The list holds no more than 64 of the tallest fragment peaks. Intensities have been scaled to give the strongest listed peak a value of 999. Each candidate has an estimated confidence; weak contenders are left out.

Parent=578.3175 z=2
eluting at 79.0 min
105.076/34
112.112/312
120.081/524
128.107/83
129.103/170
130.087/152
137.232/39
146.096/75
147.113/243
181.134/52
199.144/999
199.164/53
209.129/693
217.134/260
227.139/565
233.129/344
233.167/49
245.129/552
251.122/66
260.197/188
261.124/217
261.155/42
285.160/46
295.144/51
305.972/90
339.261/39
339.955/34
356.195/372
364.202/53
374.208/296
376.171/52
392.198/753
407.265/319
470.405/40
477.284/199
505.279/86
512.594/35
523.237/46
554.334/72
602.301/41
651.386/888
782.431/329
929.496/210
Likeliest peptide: [+26.0157]-LSFMPFFLK
Chance of being right: 90%
Bond coverage: 7 of 8
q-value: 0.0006
Protein match: Lipoamide acyltransferase component of branched-chain alpha-keto acid dehydrogenase complex, mitochondrial (DBT, P11182)
Location: 305-313
Organism: Homo sapiens
Observed mass: 1154.620 Da
Identified fragments: 199.14 a2; 651.39 y5; 392.20 int PFF; 209.13 b2-H2O; 227.14 b2; 245.13 int PF; 120.08 F immonium; 356.20 b3-H2O; 782.43 y6; 407.27 y3; 112.11 a1; 374.21 b3; 217.13 int PF-CO; 147.11 y1; 929.50 y7; 260.20 y2; 129.10 y1-H2O; 130.09 y1-NH3; 505.28 int PFFL; 554.33 y4; 376.17 int FMP; 295.14 int FF; 523.24 int FMPF; 602.30 b5

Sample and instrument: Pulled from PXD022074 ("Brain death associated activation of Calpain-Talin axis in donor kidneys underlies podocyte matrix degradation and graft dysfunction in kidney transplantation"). This sample is of Homo sapiens origin. Sample details: run type: fraction series; material: kidney cortex biopsy, pooled; fraction: gel slice 13. Proteins were proteolysed with trypsin. MS/MS acquired on Q Exactive HF.